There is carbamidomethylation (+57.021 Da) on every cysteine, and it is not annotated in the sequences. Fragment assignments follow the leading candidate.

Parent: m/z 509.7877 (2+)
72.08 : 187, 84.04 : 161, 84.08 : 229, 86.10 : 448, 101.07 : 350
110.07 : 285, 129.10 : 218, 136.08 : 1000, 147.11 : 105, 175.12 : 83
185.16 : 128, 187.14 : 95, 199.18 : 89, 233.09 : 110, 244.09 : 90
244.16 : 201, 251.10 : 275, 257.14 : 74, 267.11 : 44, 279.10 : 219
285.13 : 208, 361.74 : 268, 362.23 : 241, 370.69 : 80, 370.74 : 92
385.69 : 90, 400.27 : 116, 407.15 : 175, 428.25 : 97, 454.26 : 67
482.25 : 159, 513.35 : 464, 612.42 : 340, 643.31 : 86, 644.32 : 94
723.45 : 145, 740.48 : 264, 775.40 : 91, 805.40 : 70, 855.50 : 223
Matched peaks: 147.11: y1 | 244.16: y2 | 400.27: y3 | 513.35: y4 | 612.42: y5 | 740.48: y6 | 370.74: y6^2 | 855.50: y7 | 428.25: y7^2 | 279.10: b2 | 407.15: b3 | 775.40: b6 | 129.10: y1-H2O | 723.45: y6-NH3 | 362.23: y6-NH3^2 | 251.10: a2 | 244.09: internal DQ | 72.08: immonium V | 84.04: immonium Q-NH3 | 84.08: immonium K-NH3 | 86.10: immonium L/I | 101.07: immonium Q | 136.08: immonium Y
Suggested sequence: YDQVLRPK
Confidence: firm, 99%
Molecular formula: C46H75N13O13; Calculated mass: 1017.5607 Da; Precursor error: +0.1 ppm; Matched intensity: 74%; Backbone bonds with an ion: 7 of 7; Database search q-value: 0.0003; Neutral mass: 1017.561 Da

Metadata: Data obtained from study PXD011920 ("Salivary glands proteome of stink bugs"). Conditions of this sample: material: salivary glands (mature females); extract: soluble protein, trypsin digest. The proteins were cleaved with trypsin. Spectra from Q Exactive Plus.